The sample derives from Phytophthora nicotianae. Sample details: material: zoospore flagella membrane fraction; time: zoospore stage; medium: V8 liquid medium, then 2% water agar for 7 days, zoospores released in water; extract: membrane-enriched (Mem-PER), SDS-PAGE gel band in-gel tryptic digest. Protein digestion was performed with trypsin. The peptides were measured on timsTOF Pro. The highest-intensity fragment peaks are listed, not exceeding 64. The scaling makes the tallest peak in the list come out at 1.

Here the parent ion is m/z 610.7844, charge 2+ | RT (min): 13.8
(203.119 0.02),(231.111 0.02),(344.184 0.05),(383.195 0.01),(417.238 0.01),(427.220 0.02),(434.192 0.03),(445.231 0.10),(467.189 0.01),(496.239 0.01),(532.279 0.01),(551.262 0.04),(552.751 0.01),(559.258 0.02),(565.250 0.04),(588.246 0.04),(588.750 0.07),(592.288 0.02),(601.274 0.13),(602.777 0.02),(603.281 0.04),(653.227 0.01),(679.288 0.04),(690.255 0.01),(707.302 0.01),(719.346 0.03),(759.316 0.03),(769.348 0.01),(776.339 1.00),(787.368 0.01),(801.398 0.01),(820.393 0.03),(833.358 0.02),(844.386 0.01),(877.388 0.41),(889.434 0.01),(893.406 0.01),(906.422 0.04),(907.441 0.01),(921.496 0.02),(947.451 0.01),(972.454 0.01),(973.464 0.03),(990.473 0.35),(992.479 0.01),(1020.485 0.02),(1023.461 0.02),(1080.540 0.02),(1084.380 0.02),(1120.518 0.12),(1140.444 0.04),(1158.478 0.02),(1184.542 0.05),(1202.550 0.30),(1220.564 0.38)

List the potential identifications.
TELTPNMGSDR (prob. 0.99)

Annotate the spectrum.
ion	m/z
y5	565.250
y6	679.288
y7	776.339
y8	877.388
y9	990.473
b3	344.184
b4	445.231
b7	787.368
b8	844.386
y7-NH3	759.316
y9-H2O	972.454
y10-H2O^2	551.262
b4-H2O	427.220
a4	417.238
precursor	1220.564

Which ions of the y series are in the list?
y5, y6, y7, y8 and y9.

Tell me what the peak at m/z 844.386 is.
m/z 844.386 corresponds to b8, i.e. the first 8 residues (TELTPNMG), charge 1+.

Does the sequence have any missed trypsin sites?
None were missed.

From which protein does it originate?
Ran-specific GTPase-activating protein 1 (AM587_10008222, A0A0W8DUU1), residues 121 to 131 (not unique: other genes encoding it, 4).